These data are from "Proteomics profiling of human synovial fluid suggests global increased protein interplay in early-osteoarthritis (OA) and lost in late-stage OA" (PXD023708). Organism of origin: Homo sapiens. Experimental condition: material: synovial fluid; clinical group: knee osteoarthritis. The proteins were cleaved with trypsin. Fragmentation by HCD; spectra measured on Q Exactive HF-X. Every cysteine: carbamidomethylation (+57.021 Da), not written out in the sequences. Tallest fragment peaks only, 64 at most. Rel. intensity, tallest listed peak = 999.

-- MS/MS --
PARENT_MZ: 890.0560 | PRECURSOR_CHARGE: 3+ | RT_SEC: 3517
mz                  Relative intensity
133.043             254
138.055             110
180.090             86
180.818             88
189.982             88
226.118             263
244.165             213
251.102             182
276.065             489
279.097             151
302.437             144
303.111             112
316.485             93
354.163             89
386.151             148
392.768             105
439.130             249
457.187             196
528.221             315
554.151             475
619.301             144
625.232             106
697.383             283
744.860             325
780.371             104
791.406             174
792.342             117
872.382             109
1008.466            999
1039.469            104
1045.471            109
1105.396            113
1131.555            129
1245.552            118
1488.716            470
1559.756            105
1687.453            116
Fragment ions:
  133.04 immonium C(cam)
  226.12 PQ internal
  244.17 y2
  251.10 a2
  276.07 CD internal
  279.10 b2
  303.11 CAA internal
  386.15 PQC internal
  439.13 b3
  457.19 PQCA internal
  528.22 PQCAA internal
  554.15 b4
  697.38 y6
  744.86 y13++
  780.37 y14++
  1008.47 y18++
  1488.72 y13
  1559.76 y14
Candidate: DYCDVPQCAAPSFDCGKPQVEPK
Confidence in the match: 90%
PTMs: only the fixed ones | Formula: C113H170N30O39S3 | Calculated mass: 2667.1404 Da | Precursor mass error: +2.2 ppm | Explained intensity: 71% | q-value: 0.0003 | Peptide ends: one end was not made by the enzyme | Residues the ladder does not order: D1-Y2, P6-A9, P11-K17, P18-E21, P22-K23